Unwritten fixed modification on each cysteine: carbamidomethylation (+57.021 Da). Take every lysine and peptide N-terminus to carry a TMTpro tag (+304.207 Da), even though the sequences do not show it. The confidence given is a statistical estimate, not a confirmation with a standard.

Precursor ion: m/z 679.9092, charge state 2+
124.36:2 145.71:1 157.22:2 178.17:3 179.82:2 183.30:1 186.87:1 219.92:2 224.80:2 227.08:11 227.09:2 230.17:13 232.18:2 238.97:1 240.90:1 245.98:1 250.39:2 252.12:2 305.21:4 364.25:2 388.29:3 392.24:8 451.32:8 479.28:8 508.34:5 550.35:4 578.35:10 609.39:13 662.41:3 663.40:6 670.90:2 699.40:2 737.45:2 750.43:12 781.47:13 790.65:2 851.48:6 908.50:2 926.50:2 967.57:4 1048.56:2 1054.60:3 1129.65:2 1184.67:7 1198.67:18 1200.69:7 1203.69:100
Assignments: whole tag = 305.21, a_1+ = 364.25, b_1+ = 392.24, y_1+ = 451.32, b_2+ = 479.28, y_2+ = 508.34, a_3+ = 550.35, b_3+ = 578.35, y_3+ = 609.39, y_4-H2O+ = 662.41, y_4-NH3+ = 663.40, p-H2O++ = 670.90, b_5+ = 750.43, y_5+ = 781.47, b_6+ = 851.48, b_7+ = 908.50, y_7+ = 967.57
Rank 1: SSVTATGK
Confidence: 99%
Theoretical neutral mass: 1357.8062 Da
Error: -1.7 ppm
Bonds covered: 6 of 7

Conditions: Protein cleavage by trypsin. For these measurements the instrument was Orbitrap Exploris 480. Fragments with a clear isotope pattern were recalculated as singly charged ions.